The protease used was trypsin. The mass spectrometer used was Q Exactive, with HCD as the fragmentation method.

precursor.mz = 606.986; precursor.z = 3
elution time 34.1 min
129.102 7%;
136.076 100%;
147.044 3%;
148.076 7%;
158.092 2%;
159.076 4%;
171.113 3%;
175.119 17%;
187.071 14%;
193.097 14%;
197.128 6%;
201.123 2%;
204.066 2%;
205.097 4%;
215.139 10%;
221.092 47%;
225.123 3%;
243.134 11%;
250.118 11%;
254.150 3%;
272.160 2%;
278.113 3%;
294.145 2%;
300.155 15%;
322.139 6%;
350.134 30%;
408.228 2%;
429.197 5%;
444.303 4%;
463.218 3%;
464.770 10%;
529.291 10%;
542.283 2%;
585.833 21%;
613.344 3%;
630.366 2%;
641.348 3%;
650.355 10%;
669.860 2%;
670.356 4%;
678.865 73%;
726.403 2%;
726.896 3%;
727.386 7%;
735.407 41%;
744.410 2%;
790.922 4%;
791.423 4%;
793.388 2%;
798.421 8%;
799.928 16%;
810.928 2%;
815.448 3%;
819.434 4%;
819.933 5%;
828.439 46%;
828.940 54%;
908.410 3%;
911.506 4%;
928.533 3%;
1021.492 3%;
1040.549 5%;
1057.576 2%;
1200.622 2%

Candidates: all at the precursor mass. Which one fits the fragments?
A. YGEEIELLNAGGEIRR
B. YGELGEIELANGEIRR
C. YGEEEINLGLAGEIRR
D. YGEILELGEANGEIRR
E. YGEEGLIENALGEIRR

Choose B, YGELGEIELANGEIRR. b and y ions with a match: 8 for A, 19 for B, 8 for C, 13 for D and 13 for E.

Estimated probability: 99%
Assignments:
* 136.076 = imm(Y)
* 158.092 = y1-NH3
* 159.076 = GE-CO internal
* 171.113 = LG internal
* 175.119 = y1
* 187.071 = GE internal
* 193.097 = a2
* 215.139 = EL-CO internal
* 221.092 = b2
* 225.123 = EL-H2O internal
* 243.134 = EL internal
* 300.155 = GEL internal
* 322.139 = a3
* 350.134 = b3
* 408.228 = y7^2+
* 429.197 = ELGE internal
* 444.303 = y3
* 463.218 = b4
* 464.770 = y8^2+
* 529.291 = y9^2+
* 585.833 = y10^2+
* 613.344 = y5-NH3
* 630.366 = y5
* 641.348 = y11-H2O^2+
* 650.355 = y11^2+
* 669.860 = y12-H2O^2+
* 670.356 = y12-NH3^2+
* 678.865 = y12^2+
* 726.403 = y6-H2O
* 726.896 = y13-NH3^2+
* 727.386 = y6-NH3
* 735.407 = y13^2+
* 744.410 = y6
* 790.922 = y14-H2O^2+
* 791.423 = y14-H2O^2+ iso1
* 798.421 = y7-NH3
* 799.928 = y14^2+
* 815.448 = y7
* 819.434 = y15-H2O^2+
* 819.933 = y15-NH3^2+
* 828.439 = y15^2+
* 828.940 = y15^2+ iso1
* 911.506 = y8-NH3
* 928.533 = y8
* 1040.549 = y9-NH3
* 1057.576 = y9